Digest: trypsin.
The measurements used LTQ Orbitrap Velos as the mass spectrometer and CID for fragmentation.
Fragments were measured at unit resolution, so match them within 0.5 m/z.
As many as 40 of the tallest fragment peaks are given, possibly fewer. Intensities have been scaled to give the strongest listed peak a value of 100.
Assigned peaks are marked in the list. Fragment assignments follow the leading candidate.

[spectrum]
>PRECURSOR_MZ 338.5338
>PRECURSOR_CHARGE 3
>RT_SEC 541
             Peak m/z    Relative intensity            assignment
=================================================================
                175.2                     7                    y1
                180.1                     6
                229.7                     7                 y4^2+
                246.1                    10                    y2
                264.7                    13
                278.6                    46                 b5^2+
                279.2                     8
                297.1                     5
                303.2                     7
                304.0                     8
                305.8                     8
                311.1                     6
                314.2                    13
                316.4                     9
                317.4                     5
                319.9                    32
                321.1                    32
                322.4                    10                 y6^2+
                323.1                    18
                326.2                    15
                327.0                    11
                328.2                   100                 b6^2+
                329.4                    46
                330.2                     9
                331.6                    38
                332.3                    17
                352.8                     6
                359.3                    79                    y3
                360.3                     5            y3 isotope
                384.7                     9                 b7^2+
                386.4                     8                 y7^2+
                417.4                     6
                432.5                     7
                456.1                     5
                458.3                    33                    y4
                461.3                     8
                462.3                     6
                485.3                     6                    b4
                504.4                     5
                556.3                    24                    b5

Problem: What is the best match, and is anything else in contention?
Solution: KNQNAVLAR
Confidence in the match: 99%
Not ruled out: none found

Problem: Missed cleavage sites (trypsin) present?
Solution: 1, located after K1.